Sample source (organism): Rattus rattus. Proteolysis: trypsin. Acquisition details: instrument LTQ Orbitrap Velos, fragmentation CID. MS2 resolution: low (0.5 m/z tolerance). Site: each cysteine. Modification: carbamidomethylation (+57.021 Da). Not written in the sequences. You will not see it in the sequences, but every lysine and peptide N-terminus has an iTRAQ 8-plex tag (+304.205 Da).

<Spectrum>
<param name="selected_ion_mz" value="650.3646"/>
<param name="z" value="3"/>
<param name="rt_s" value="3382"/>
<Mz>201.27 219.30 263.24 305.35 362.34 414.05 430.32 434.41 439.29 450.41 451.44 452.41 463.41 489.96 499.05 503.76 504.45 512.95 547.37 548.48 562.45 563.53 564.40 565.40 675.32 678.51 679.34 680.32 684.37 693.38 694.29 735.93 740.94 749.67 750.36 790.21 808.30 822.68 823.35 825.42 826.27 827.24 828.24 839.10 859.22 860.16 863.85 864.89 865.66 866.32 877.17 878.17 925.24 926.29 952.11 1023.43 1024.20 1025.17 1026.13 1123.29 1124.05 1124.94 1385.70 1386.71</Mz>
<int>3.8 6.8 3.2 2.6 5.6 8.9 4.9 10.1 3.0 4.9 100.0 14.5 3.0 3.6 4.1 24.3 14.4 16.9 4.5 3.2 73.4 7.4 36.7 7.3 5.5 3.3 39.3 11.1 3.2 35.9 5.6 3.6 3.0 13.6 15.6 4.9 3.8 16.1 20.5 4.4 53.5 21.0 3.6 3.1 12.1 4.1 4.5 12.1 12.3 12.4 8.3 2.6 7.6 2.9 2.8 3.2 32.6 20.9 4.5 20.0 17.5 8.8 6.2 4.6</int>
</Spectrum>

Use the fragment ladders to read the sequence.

The neutral mass is 1948.072 Da for the 3+ precursor at m/z 650.3646.

We read the y series from the C-terminus, starting from water plus a proton (19.018):
y1 451.44: +432.42 = K(+304.21)
y2 564.40: +112.96 = L/I
y3 679.34: +114.94 = D
y4 826.27: +146.93 = F
From the final y ion to the whole peptide (MH+): 1122.81 = residues not identified by this step

The b series goes from the N-terminus, and its starting value is a proton (1.007):
b1 434.41: +433.40 = E with the terminal +304.21
b3 675.32: +240.91 = a gap that may be L/I + Q (this step gives no order)
b4 790.21: +114.89 = D
b5 877.17: +86.96 = S
b6 1024.20: +147.03 = F

From b 1024.20, y 826.27 and the neutral mass: 99.62 = V

Combined: E[240.91]DSFVFDLK. These steps give only the mass of each gap. L is written for L/I.

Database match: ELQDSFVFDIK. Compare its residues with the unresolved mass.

240.91 Da is LQ, whose residues add up to 241.143.
Its calculated mass is 1948.077 Da, and the precursor gives 1948.072.

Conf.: firm, 99%
Fragment annotation: 451.44 is y1, 562.45 is b7^2, 826.27 is y4, 679.34 is y3, 564.40 is y2, 693.38 is b9^2, 1024.20 is b6, 503.76 is b6-18^2, 827.24 is y4 M+1, 1025.17 is b6 M+1, 512.95 is b6^2, 452.41 is y1 M+1, 749.67 is y10-18^2 or b10^2, 680.32 is y3 M+1, 434.41 is b1, 414.05 is y4^2, 877.17 is b5, 565.40 is y2 M+1, 675.32 is b3, 790.21 is b4, 430.32 is b5-18^2, 684.37 is b9-18^2, 463.41 is y5^2, 740.94 is b10-18^2, 439.29 is b5^2, 878.17 is b5 M+1